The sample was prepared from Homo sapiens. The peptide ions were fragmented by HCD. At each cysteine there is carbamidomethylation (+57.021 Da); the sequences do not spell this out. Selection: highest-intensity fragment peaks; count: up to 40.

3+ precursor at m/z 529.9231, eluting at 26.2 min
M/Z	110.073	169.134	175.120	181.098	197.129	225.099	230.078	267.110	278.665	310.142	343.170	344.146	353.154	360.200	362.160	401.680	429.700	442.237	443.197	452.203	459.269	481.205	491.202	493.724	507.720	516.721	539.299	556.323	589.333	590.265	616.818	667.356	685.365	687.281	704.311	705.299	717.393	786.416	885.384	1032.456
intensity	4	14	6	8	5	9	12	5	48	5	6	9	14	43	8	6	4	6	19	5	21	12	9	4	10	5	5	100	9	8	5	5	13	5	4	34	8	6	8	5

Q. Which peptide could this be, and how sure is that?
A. SHHQ(deam)VDPTEPVGGAR
Confidence in the match: 99%
Lower-ranked matches: none close

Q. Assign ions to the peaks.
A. 110.073 imm H, 169.134 PV-CO internal, 175.120 y1, 197.129 PV internal, 225.099 b2, 267.110 HQ(deam) internal, 278.665 y6^2, 343.170 y4-NH3, 344.146 b3-H2O, 353.154 b6^2, 360.200 y4, 362.160 b3, 401.680 b7^2, 442.237 y9^2, 443.197 b8-H2O^2, 452.203 b8^2, 459.269 y5, 481.205 HQ(deam)VD internal, 491.202 b4, 507.720 b9-H2O^2, 516.721 b9^2, 539.299 y6-NH3, 556.323 y6, 590.265 b5, 667.356 y7-H2O, 685.365 y7, 687.281 b6-H2O, 705.299 b6, 786.416 y8, 885.384 b8-H2O

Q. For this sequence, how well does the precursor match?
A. The expected m/z is 529.9219, making the error +2.4 ppm.

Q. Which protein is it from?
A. Retrotransposon-derived protein PEG10 (PEG10, Q86TG7), residues 264 to 278.

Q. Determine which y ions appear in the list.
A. y1, y4, y5, y6, y7, y8 and y9.